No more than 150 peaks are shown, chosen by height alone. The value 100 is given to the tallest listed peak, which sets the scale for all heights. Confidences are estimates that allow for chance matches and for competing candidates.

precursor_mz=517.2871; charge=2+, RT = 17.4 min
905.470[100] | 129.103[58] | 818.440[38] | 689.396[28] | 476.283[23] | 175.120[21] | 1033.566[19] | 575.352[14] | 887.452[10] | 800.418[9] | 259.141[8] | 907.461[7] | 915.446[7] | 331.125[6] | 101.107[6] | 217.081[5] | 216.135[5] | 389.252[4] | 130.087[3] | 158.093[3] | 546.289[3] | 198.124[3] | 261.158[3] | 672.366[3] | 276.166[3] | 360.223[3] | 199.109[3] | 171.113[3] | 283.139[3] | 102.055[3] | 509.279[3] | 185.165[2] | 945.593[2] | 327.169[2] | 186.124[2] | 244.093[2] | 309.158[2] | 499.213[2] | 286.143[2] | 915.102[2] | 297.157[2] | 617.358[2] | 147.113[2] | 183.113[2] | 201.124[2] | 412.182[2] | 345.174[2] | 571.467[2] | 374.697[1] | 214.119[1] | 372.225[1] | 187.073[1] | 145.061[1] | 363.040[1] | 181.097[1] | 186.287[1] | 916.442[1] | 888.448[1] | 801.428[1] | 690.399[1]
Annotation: 175.120 (y1 +R), 276.166 (y2 +T), 389.252 (y3 +I), 476.283 (y4 +S), 575.352 (y5 +V), 689.396 (y6 +N), 818.440 (y7 +E), 905.470 (y8 +S), 216.135 (b2 +KS), 345.174 (b3 +E), 158.093 (y1-NH3), 259.141 (y2-NH3), 372.225 (y3-NH3), 672.366 (y6-NH3), 887.452 (y8-H2O), 198.124 (b2-H2O), 199.109 (b2-NH3), 327.169 (b3-H2O), 101.107 (a1), 1033.566 (prec), 183.113 (internal-SI-H2O), 186.124 (internal-NV-CO), 201.124 (internal-SI), 214.119 (internal-NV), 217.081 (internal-SE), 244.093 (internal-EN), 331.125 (internal-SEN), 102.055 (imm. E), 690.399 (y6+i), 888.448 (y8-H2O+i)
Match: KSENVSITR
Estimated confidence: confident
Mods: none | Elemental formula: C42H76N14O16 | Monoisotopic mass: 1032.5564 Da | Intensity explained: 71% | Cleavages seen: 8 of 8 | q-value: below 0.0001

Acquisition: Enzymatic digestion was performed using trypsin. Recorded on Q Exactive.